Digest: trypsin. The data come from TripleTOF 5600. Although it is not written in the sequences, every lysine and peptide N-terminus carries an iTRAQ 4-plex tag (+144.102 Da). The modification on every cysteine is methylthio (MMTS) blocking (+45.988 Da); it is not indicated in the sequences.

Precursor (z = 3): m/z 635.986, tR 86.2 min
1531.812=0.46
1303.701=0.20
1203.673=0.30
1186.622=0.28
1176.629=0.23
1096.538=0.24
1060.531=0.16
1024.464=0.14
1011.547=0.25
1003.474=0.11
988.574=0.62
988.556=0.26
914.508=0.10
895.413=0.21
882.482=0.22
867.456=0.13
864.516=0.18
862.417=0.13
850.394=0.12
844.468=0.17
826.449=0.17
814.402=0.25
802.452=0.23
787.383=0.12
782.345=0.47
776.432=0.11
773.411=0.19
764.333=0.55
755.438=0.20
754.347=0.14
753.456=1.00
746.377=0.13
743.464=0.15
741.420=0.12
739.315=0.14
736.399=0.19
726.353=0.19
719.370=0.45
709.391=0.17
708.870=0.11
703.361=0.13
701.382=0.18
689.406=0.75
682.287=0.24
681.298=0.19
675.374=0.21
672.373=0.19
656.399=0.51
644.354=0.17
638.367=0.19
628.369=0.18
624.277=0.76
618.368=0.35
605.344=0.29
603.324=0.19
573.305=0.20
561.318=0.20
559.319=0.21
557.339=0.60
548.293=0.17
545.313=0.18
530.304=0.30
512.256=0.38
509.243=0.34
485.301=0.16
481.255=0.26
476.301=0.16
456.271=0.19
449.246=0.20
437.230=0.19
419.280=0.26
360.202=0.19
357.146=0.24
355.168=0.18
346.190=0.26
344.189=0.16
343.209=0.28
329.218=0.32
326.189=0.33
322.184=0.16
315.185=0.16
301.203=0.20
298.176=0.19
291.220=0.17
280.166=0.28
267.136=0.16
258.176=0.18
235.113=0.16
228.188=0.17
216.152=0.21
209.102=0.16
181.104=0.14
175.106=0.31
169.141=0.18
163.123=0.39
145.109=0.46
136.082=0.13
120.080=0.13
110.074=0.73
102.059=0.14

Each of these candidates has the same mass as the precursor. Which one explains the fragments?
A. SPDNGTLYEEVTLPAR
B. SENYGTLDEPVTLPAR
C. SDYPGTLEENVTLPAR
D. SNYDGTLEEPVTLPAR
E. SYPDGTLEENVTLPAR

D; SNYDGTLEEPVTLPAR.

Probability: 99%
Ion assignments:
145.11 → cleaved tag
280.17 → PVT-H2O internal
298.18 → PVT internal
343.21 → y3
346.19 → b2
481.26 → a3
509.24 → b3
557.34 → y5
624.28 → b4
656.40 → y6
681.30 → b5
753.46 → y7
754.35 → a6
764.33 → b6-H2O
782.35 → b6
895.41 → b7
1011.55 → y9
1024.46 → b8